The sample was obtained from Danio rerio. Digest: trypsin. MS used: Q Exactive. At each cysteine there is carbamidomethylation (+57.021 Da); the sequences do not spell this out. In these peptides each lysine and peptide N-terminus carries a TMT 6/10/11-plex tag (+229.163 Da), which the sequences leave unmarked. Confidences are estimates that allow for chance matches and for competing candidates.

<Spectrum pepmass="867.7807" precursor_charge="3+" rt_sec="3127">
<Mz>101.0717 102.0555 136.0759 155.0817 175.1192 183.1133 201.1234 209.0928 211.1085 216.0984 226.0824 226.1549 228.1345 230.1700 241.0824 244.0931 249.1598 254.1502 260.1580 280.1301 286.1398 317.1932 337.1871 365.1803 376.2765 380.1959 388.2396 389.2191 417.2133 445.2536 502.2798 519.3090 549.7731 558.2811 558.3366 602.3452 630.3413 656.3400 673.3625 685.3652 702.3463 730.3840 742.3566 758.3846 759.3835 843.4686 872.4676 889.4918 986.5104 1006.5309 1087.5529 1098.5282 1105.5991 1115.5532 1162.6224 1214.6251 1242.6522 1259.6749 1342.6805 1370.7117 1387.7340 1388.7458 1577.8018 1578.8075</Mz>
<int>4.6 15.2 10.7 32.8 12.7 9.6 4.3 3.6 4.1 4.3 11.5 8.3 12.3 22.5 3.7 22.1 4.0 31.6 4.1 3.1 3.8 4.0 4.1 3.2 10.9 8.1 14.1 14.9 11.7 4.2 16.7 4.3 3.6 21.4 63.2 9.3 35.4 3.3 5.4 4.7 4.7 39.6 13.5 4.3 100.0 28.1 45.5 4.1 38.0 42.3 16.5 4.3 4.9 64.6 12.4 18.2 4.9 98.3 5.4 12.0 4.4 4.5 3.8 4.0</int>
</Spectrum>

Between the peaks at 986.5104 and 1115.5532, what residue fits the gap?
A gap of 129.0428 fits glutamate (E), residue mass 129.0426.

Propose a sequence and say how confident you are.
#1 GTNQELNEVQPGVYIGDIQAAR, probability 99%

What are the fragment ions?
Q immonium at 101.0717; E immonium at 102.0555; Y immonium at 136.0759; internal-PG at 155.0817; y1 at 175.1192; internal-TN at 216.0984; internal-NE-H2O at 226.0824; internal-LN at 228.1345; tag ion at 230.1700; internal-NE at 244.0931; internal-PGV at 254.1502; internal-IGD at 286.1398; y3 at 317.1932; y6++ at 337.1871; b2 at 388.2396; internal-PGVY at 417.2133; y4 at 445.2536; b3 at 502.2798; y5 at 558.3366; a4 at 602.3452; b4 at 630.3413; y6-NH3 at 656.3400; y6 at 673.3625; y13-H2O++ at 685.3652; y7 at 730.3840; b5-NH3 at 742.3566; b5 at 759.3835; y8 at 843.4686; b6 at 872.4676; b7 at 986.5104; y9 at 1006.5309; a8 at 1087.5529; b8-NH3 at 1098.5282; y10 at 1105.5991; b8 at 1115.5532; y11 at 1162.6224; b9 at 1214.6251; y12-NH3 at 1242.6522; y12 at 1259.6749; b10 at 1342.6805; y13-NH3 at 1370.7117; y13 at 1387.7340; y13 iso1 at 1388.7458; b13-H2O at 1577.8018; b13-NH3 at 1578.8075

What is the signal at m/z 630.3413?
For m/z 630.3413, the assignment is b4: the first 4 residues (GTNQ), charge 1+.

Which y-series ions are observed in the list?
y1, y3, y4, y5, y6, y7, y8, y9, y10, y11, y12 and y13.

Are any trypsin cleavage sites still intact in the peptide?
No site was missed.